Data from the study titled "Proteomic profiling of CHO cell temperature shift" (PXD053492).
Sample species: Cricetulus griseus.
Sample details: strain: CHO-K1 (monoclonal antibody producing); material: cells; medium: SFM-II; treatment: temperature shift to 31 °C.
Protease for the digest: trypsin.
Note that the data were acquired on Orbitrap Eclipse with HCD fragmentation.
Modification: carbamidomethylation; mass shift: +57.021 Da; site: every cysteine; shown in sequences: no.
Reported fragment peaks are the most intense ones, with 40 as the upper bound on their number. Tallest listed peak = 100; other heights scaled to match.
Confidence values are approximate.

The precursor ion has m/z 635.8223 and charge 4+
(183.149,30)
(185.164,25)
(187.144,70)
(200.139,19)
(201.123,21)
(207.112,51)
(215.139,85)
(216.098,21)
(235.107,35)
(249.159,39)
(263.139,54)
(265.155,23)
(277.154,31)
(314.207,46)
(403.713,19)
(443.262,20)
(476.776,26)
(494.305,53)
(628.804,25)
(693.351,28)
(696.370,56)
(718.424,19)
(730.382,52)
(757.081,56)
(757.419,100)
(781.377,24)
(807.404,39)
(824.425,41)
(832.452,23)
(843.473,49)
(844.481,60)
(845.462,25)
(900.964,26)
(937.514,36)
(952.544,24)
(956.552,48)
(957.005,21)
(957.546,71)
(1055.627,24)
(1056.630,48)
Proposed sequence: FSLLSQHDISFQEALQSDPLHK [60%]; else anything else [40%]
Measured neutral mass: 2539.260 Da
Assigned peaks: 696.370 = y6 | 494.305 = y4 | 207.112 = a2 | 314.207 = internal SLL | 824.425 = y7 | 807.404 = y7-NH3 | 937.514 = y8 | 235.107 = b2 | 693.351 = b12-H2O(2+) | 443.262 = b4-H2O | 403.713 = y7-H2O(2+)